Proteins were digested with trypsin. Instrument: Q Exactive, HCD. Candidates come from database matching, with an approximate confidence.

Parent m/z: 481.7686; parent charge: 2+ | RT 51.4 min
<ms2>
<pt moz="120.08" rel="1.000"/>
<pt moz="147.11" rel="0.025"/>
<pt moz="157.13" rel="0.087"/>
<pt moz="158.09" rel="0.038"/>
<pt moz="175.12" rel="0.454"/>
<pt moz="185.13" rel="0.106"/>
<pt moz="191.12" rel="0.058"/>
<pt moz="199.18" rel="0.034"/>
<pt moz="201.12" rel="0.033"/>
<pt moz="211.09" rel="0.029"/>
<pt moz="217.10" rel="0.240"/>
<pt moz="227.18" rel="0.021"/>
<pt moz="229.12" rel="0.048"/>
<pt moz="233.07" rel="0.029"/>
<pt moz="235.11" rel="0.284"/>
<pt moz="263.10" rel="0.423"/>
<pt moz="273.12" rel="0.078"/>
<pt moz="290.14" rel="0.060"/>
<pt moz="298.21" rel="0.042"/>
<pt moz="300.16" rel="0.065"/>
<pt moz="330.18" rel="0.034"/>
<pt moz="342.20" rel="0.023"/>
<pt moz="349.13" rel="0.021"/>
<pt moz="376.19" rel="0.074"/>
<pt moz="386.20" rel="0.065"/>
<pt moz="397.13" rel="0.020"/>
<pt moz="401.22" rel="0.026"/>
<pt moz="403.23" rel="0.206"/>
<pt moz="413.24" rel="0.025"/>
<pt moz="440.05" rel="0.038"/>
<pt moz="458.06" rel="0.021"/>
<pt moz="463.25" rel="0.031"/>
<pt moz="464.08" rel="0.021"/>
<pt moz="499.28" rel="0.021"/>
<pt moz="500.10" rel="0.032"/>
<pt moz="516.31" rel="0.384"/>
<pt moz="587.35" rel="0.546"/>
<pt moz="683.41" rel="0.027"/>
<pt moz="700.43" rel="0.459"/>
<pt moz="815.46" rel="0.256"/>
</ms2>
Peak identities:
175.12 y1
290.14 y2
403.23 y3
516.31 y4
587.35 y5
700.43 y6
815.46 y7
263.10 b2
376.19 b3
158.09 y1-NH3
273.12 y2-NH3
386.20 y3-NH3
499.28 y4-NH3
683.41 y6-NH3
342.20 y6-NH3++
235.11 a2
157.13 internal LA-CO
185.13 internal LA
199.18 internal LL-CO
201.12 internal DL-CO
227.18 internal LL
229.12 internal DL
298.21 internal LAL
300.16 internal DLA
120.08 Imm-F
Plausible peptides:
  FDLALLDR	0.99
Modifications: none; Chemical formula: C44H71N11O13; Calculated mass: 961.5233 Da; Precursor mass error: -0.7 ppm; Bond coverage: 7 of 7; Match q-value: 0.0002; Precursor neutral mass: 961.523 Da; Order not shown by the fragments: none